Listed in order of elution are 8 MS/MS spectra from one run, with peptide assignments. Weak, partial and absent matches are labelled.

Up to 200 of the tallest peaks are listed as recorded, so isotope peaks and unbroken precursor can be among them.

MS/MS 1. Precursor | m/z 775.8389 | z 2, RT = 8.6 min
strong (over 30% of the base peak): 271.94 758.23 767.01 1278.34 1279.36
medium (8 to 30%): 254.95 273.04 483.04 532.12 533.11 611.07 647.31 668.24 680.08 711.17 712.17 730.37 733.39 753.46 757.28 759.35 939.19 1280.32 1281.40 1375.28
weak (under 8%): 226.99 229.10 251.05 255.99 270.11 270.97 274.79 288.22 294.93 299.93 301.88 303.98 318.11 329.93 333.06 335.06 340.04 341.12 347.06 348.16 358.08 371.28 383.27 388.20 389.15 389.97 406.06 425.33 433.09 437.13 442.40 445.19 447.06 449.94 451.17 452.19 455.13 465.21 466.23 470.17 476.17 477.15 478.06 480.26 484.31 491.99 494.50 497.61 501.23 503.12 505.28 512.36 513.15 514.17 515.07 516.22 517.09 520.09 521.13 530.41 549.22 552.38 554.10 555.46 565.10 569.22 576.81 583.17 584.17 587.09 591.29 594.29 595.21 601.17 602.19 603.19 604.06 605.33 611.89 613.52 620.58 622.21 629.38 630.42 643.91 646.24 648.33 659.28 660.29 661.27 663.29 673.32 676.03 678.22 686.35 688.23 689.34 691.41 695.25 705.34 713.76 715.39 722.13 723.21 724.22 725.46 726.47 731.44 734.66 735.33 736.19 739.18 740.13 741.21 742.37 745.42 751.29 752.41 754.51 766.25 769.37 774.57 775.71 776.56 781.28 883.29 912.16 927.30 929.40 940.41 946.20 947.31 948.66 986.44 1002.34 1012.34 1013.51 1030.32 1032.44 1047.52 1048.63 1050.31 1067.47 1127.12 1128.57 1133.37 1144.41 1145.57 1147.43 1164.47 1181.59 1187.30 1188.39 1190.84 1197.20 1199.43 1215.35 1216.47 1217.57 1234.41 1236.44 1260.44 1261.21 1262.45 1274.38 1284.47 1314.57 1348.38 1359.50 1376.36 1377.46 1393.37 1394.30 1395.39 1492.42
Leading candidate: RDPNQGTC[+57.0215]TNAC[+57.0215]R at M+1
Probability: 99%
Not ruled out: none close
PTMs: carbamidomethylation on C8 and carbamidomethylation on C12; Monoisotopic mass: 1548.6522 Da; Cleavages seen: 9 of 12; Protein: tRNA hydroxylation protein P (trhP, P76403)
What each peak is: 1278.34 y11; 271.94 b2; 767.01 p-NH3++; 1279.36 y11 iso1; 939.19 y8; 254.95 b2-NH3; 483.04 b4; 611.07 b5; 668.24 b6; 1375.28 b12; 583.17 a5; 1394.30 y12 iso1; 1030.32 b9; 1393.37 y12; 1144.41 b10; 1215.35 b11; 520.09 y4; 1012.34 b9-H2O; 611.89 b5 iso1; 406.06 y3; 455.13 a4; 521.13 y4 iso1

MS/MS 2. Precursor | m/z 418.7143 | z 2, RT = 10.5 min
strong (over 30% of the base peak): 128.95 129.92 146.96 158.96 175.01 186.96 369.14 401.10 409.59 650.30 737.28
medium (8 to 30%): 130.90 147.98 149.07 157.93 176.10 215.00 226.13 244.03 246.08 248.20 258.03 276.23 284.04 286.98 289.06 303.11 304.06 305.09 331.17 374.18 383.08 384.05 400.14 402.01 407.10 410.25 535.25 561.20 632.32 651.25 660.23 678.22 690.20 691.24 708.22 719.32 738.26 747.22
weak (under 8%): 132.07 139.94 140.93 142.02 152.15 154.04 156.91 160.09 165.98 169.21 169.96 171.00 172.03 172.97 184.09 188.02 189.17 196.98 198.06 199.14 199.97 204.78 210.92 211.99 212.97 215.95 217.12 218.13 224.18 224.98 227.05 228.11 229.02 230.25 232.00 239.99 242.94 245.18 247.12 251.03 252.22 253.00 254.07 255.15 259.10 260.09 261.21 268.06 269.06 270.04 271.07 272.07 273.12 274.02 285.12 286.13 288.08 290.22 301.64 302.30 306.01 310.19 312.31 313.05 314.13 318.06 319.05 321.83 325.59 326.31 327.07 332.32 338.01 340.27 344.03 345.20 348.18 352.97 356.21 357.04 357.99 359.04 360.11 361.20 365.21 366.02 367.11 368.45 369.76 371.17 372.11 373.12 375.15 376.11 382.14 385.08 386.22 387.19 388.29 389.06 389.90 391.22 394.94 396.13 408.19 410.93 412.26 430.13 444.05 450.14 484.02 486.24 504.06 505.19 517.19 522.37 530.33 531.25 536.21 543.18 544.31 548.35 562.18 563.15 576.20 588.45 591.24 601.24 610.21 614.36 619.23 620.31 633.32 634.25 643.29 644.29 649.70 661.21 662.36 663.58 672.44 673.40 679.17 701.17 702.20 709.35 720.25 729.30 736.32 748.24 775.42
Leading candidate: VSDKMEK
Probability: 99%
Not ruled out: none close
PTMs: none; Monoisotopic mass: 835.4110 Da; Cleavages seen: 6 of 6; Protein: Small ribosomal subunit protein uS17 (rpsQ, P0AG65)
What each peak is: 737.28 y6; 650.30 y5; 409.59 p-H2O++; 146.96 y1; 369.14 y6++; 186.96 b2; 158.96 a2; 128.95 y1-H2O; 690.20 b6; 535.25 y4; 738.26 y6 iso1; 651.25 y5 iso1; 407.10 y3; 691.24 b6 iso1; 284.04 b3-H2O; 561.20 b5; 258.03 y2-H2O; 430.13 b4; 408.19 y3 iso1; 517.19 y4-H2O; 536.21 y4 iso1; 543.18 b5-H2O; 562.18 b5 iso1

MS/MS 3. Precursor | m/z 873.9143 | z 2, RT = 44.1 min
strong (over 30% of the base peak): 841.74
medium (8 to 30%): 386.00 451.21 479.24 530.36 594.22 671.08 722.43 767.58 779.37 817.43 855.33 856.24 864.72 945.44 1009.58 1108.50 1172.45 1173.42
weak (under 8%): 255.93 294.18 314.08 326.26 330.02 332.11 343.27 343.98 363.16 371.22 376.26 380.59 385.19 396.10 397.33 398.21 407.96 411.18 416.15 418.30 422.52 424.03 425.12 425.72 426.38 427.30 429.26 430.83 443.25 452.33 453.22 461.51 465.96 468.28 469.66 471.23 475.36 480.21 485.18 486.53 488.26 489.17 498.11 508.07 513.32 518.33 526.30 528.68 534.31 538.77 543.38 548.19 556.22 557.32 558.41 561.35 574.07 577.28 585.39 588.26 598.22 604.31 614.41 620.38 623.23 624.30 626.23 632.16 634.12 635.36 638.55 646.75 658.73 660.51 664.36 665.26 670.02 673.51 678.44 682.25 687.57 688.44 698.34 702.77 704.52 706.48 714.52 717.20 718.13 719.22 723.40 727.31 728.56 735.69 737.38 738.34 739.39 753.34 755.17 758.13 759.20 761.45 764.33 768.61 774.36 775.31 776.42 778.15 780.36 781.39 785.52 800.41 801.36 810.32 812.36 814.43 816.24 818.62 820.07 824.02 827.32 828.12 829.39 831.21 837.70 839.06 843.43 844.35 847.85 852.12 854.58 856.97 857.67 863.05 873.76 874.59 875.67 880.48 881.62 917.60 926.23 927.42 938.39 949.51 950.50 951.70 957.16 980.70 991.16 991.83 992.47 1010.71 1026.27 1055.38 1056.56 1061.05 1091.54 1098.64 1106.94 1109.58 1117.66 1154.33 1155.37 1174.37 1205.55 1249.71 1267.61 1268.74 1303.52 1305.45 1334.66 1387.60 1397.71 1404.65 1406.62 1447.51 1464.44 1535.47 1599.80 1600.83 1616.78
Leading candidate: VIETMYETGKDM[+15.9949]NAK at M+1
Probability: 99%
Not ruled out: none close
PTMs: oxidation on M12; Monoisotopic mass: 1744.8012 Da; Cleavages seen: 12 of 14
What each peak is: 1172.45 y10; 779.37 y7; 767.58 y13++; 1173.42 y10 iso1; 479.24 y4; 594.22 y5; 722.43 y6; 1009.58 y9; 864.72 p-H2O++; 1404.65 y12; 332.11 y3; 780.36 y7 iso1; 480.21 y4 iso1; 880.48 y8; 443.25 b4; 1267.61 b11; 881.62 y8 iso1; 1010.71 y9 iso1; 1599.80 b14; 723.40 y6 iso1; 737.38 b6

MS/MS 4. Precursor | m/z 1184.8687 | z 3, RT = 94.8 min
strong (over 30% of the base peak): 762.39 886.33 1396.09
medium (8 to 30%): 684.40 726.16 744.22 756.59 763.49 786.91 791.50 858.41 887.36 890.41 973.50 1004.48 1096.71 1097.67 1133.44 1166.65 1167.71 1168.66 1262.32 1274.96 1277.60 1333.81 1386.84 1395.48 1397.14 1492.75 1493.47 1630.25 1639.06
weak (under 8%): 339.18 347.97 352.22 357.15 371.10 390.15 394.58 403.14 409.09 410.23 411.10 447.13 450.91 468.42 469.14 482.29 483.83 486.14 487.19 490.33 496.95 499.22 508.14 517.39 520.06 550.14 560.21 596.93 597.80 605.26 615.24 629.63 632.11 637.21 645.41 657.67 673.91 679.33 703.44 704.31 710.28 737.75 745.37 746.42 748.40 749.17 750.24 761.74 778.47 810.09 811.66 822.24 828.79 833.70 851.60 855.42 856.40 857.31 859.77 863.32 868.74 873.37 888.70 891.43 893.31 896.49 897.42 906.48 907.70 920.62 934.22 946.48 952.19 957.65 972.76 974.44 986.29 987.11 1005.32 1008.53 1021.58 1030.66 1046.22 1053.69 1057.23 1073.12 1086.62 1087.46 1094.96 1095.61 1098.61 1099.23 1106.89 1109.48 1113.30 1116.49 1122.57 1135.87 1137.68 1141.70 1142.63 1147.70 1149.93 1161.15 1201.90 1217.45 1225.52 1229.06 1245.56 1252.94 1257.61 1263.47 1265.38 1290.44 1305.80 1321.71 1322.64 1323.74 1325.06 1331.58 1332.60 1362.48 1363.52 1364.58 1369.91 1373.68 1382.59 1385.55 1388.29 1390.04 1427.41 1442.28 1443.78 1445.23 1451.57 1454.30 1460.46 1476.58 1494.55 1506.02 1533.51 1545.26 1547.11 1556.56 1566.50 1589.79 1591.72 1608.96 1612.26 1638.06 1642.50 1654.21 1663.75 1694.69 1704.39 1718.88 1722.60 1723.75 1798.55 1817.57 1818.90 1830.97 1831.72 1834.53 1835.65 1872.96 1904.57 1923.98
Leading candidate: LIRDGEAMPIENHLQLNDETEENQPDSGEEE at M+1
Probability: 80%
Not ruled out: LIRDGEAMPIEN[+0.9840]HLQLNDETEENQPDSGEEE (5%); something else (15%)
Protein: Chromosome partition protein MukE (mukE, Q8XDG1)
What each peak is (first sequence): 762.39 y7; 1396.09 b24++; 886.33 b8; 1133.44 y10; 1274.96 b22++; 763.49 y7 iso1; 1004.48 y9; 890.41 y8; 1492.75 y13 or b26-H2O++; 684.40 b6; 973.50 b17++; 887.36 b8 iso1; 1333.81 y23++; 1386.84 b24-H2O++; 1096.71 b10; 1363.52 y12; 1364.58 y12 iso1; 891.43 y8 iso1; 1005.32 y9 iso1; 1321.71 b12-H2O; 1322.64 b12-H2O iso1; 1589.79 b14; 1830.97 b16

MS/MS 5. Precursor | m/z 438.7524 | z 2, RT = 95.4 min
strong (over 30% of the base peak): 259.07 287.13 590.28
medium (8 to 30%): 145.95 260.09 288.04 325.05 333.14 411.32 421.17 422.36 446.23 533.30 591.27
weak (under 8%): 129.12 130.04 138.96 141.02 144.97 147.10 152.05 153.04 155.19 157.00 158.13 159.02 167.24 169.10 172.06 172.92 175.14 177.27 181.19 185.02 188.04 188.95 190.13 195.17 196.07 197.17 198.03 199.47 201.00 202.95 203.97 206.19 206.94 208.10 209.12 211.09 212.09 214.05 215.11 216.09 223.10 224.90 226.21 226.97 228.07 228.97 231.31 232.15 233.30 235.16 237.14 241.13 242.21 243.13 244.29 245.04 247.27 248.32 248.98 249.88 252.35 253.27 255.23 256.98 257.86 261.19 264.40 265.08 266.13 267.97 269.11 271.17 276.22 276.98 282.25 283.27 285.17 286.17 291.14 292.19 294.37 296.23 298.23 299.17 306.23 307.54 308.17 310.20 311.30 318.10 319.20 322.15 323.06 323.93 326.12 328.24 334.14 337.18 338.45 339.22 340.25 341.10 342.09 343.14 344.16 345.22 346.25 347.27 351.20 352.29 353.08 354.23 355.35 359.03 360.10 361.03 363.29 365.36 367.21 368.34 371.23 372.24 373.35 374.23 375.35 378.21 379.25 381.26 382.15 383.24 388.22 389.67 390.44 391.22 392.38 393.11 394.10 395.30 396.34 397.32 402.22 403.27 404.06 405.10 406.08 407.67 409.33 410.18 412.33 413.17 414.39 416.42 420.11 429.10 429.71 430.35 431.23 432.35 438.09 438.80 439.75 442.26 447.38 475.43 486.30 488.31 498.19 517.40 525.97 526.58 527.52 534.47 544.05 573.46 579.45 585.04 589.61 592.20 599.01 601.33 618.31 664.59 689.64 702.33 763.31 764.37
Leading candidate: not identified

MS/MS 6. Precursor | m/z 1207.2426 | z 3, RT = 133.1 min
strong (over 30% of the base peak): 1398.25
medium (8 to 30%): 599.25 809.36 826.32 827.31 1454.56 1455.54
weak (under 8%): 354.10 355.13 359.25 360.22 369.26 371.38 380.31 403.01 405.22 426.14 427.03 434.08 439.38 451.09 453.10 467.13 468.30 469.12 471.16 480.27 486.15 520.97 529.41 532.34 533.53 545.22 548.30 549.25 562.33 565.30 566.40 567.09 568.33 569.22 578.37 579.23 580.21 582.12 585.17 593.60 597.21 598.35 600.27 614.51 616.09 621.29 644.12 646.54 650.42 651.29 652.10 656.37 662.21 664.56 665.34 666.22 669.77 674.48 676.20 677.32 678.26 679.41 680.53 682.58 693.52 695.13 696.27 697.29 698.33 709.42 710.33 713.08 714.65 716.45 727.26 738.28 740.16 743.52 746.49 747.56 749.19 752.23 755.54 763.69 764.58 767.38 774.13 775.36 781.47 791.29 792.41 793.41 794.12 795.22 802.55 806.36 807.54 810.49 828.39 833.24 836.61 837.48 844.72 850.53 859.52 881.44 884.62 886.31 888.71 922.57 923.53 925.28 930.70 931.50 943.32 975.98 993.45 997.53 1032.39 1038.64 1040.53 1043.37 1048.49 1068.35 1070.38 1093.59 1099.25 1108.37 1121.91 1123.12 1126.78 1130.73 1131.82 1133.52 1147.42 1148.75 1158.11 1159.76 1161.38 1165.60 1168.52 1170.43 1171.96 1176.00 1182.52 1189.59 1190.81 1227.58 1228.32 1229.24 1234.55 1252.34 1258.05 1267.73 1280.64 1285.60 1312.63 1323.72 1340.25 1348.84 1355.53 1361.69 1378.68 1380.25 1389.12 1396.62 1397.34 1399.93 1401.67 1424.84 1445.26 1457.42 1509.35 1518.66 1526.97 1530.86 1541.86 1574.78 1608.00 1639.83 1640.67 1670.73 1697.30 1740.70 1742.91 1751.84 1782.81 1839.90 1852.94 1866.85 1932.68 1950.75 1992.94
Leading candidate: VQDQNQIPELNVYQCGTYQMHSLQEAQDIAR
Probability: 90%
Not ruled out: none close
PTMs: none; Monoisotopic mass: 3618.6831 Da; Cleavages seen: 8 of 30; Protein: S-ribosylhomocysteine lyase (luxS, Q8X902)
What each peak is: 826.32 b7; 809.36 b7-NH3; 1454.56 y25++; 827.31 b7 iso1; 696.27 b6-NH3; 567.09 b5-H2O; 1165.60 b10; 471.16 b4; 810.49 b7-NH3 iso1; 453.10 b4-H2O; 1267.73 y11; 359.25 y3; 585.17 b5; 1378.68 b12; 697.29 b6-NH3 iso1

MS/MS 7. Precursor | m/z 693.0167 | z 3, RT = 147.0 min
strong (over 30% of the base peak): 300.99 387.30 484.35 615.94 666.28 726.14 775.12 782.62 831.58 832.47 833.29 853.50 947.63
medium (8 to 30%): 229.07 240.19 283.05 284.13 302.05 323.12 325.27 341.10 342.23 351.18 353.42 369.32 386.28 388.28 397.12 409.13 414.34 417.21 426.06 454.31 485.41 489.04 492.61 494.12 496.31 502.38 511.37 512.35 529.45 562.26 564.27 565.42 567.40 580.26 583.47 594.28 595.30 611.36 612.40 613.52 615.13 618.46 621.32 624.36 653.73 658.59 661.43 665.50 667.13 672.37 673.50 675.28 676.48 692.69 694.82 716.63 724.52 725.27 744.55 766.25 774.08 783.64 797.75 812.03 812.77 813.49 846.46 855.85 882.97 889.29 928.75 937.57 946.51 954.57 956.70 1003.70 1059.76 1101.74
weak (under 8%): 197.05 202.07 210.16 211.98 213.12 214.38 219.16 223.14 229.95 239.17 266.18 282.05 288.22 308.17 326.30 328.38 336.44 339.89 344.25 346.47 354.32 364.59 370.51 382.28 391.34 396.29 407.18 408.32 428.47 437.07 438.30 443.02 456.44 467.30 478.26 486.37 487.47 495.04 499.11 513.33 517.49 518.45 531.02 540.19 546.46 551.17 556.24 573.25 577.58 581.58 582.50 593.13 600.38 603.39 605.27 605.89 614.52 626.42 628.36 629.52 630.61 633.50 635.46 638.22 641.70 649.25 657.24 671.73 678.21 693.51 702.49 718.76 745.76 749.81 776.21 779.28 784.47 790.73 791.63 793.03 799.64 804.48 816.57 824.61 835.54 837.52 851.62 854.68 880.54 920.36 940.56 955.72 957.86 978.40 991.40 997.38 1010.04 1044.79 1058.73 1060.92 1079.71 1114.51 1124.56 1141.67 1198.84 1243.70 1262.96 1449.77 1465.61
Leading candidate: ANDIDVPAALIDSEIDVLR plus a potassium ion in place of a proton (+37.956 Da), site not determined
Probability: 90%
Not ruled out: none close
Protein: Trigger factor (tig, P0A851)
What each peak is: 831.58 y7; 300.99 b3; 387.30 y3; 484.35 y4-H2O; 775.12 y14++; 813.49 y7-H2O; 369.32 y3-H2O; 946.51 y17++; 388.28 y3 iso1; 725.27 b7 or y13++; 502.38 y4; 889.29 y16++; 284.13 b3-NH3; 397.12 b4-NH3; 283.05 b3-H2O; 485.41 y4-H2O iso1; 611.36 b6-NH3; 1003.70 y18++; 744.55 y6; 414.34 b4; 628.36 b6; 288.22 y2; 370.51 y3-H2O iso1; 1449.77 y13

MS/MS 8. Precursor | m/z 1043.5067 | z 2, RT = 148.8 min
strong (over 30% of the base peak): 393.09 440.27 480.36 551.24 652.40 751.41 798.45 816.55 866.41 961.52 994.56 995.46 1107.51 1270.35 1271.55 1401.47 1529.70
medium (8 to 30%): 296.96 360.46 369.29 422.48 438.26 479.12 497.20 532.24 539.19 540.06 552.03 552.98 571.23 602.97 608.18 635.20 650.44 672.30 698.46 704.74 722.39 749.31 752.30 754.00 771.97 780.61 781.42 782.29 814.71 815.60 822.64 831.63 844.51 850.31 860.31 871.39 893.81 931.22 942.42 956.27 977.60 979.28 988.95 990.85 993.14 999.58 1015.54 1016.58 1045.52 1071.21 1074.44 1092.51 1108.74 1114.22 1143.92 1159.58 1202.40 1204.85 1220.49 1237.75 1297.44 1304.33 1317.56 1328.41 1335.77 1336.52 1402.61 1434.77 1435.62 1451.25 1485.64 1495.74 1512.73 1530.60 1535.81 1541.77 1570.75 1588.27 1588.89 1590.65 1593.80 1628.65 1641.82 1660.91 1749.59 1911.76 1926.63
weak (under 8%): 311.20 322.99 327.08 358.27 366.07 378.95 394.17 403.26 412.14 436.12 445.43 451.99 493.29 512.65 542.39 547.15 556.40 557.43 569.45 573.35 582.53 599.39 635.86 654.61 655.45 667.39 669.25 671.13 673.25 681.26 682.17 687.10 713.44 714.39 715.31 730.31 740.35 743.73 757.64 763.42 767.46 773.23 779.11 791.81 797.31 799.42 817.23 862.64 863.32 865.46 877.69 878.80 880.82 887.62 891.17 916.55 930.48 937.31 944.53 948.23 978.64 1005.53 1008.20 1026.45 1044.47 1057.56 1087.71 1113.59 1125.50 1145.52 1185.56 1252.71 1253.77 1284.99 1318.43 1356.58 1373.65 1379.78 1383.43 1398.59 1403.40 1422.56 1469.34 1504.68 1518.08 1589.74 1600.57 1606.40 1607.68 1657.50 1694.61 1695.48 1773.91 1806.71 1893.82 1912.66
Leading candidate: EGATVVQMYLQDVTASMSR
Probability: 99%
Not ruled out: none close
PTMs: none; Monoisotopic mass: 2084.9871 Da; Cleavages seen: 13 of 18; Protein: Periplasmic beta-glucosidase (bglX, P33363)
What each peak is: 1270.35 y11; 1107.51 y10; 652.40 y6; 440.27 b5-H2O; 480.36 y4; 994.56 y9; 551.24 y5; 961.52 b9-H2O; 1529.70 y13; 751.41 y7; 1401.47 y12; 866.41 y8; 798.45 b8-H2O; 816.55 b8; 393.09 y3; 1530.60 y13 iso1; 1588.89 b15-H2O; 1628.65 y14; 1074.44 b10-H2O; 1402.61 y12 iso1; 1535.81 b14; 539.19 b6-H2O; 979.28 b9 or y18++; 1220.49 b11; 1317.56 b12-H2O; 752.30 y7 iso1; 1434.77 b13; 1335.77 b12; 1911.76 b18; 1092.51 b10; 667.39 b7-H2O; 394.17 y3 iso1; 1318.43 b12-H2O iso1; 1893.82 b18-H2O; 557.43 b6; 1912.66 b18 iso1

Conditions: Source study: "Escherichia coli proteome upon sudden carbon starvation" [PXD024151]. Species of origin: Escherichia coli. The study compares the proteome of Escherichia coli in exponential growth in LB with cells that were suddenly shifted to carbon-free M9 salts for 4 hours. Each condition has two biological replicates, analysed label-free. Conditions of this sample: material: cells. The protease here was trypsin. Fragment spectra were generated by CID and measured on LTQ Orbitrap Elite. Fragment tolerance: 0.5 m/z.